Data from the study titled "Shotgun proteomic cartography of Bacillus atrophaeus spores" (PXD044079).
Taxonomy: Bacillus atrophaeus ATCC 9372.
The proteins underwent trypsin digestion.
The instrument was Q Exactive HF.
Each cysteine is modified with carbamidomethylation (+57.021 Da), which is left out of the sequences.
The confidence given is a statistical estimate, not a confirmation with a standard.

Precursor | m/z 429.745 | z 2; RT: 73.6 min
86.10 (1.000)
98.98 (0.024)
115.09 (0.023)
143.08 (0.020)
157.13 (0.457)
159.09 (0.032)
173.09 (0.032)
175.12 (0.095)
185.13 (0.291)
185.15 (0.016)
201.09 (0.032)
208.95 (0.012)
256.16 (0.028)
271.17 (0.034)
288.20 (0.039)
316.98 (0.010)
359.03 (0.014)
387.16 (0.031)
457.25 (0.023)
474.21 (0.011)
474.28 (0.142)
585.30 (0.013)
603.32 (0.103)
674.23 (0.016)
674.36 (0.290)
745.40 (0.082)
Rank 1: LAAEWLR 0.99
Formula: C40H63N11O10 | Calculated mass: 857.4759 Da | Matched intensity: 96% | Bonds covered: 6 of 6 | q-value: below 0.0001 | Organism: Bacillus atrophaeus | Order taken from the database: none
Peaks accounted for:
86.10 → L/I immonium
115.09 → int AA-CO
143.08 → int AA
157.13 → a2
159.09 → W immonium
173.09 → int AE-CO
175.12 → y1
185.13 → b2
201.09 → int AE
256.16 → b3
271.17 → y2-NH3
288.20 → y2
387.16 → int AEW
457.25 → y3-NH3
474.28 → y3
603.32 → y4
674.36 → y5
745.40 → y6